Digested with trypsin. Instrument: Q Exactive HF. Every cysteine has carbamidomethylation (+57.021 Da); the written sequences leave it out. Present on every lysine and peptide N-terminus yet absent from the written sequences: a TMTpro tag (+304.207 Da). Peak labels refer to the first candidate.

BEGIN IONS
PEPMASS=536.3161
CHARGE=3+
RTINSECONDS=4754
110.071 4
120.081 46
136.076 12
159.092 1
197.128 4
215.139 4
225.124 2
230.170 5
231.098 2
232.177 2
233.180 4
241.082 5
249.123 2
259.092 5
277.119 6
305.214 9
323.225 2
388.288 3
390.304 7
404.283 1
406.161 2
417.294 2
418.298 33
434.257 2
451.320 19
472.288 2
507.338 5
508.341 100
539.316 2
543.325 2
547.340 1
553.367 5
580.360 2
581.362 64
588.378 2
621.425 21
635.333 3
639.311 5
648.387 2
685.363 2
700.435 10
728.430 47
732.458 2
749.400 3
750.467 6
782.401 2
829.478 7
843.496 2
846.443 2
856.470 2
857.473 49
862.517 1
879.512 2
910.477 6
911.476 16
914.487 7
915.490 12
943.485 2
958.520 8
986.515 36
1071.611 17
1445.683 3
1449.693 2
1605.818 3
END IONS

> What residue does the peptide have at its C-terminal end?
Lysine, K.

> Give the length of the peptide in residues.
Peptide length = 8 residues.

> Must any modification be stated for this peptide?
No reportable modification.

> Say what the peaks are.
- y1+, 451.320
- y2+, 508.341
- y3+, 621.425
- y4+, 750.467
- y5+, 879.512
- b1+, 418.298
- b2+, 581.362
- b3+, 728.430
- b4+, 857.473
- b5+, 986.515
- y4-H2O+, 732.458
- a1+, 390.304
- a2+, 553.367
- a3+, 700.435
- a4+, 829.478
- a5+, 958.520
- internal EE-CO, 231.098
- internal EE-H2O, 241.082
- internal FE-CO, 249.123
- internal EE, 259.092
- internal FE, 277.119
- internal FEE, 406.161
- imm. F, 120.081
- imm. Y, 136.076
- tag ion, 305.214

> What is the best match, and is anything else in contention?
LYFEELGK 0.99

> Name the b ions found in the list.
b1, b2, b3, b4 and b5.